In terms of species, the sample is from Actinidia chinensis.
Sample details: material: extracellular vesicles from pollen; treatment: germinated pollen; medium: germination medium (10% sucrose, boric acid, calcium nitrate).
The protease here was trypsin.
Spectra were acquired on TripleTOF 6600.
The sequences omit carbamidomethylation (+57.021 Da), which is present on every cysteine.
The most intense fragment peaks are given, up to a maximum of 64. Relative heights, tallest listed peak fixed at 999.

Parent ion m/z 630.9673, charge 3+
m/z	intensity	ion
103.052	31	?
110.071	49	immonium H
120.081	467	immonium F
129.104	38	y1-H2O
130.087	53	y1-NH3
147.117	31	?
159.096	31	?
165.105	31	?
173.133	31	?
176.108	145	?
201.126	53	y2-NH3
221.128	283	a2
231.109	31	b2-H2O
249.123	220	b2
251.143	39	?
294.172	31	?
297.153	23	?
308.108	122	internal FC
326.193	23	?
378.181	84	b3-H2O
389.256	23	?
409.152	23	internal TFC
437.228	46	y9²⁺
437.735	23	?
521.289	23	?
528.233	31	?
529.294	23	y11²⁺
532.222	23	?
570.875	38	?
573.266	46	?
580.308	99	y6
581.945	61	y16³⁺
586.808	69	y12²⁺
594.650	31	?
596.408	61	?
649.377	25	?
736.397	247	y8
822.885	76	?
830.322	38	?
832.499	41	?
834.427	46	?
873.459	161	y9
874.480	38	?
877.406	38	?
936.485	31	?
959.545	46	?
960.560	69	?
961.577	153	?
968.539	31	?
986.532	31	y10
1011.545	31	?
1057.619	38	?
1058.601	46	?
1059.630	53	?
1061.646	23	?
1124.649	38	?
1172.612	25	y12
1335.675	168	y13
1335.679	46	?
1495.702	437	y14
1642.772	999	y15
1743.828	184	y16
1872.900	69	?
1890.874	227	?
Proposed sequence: FTFCYDALHGVAGAYAK (0.99)
Error: +1.6 ppm | Explained intensity: 68% | Backbone bonds with an ion: 10 of 16 | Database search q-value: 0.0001 | Order taken from the database: G10-V11, A12-K17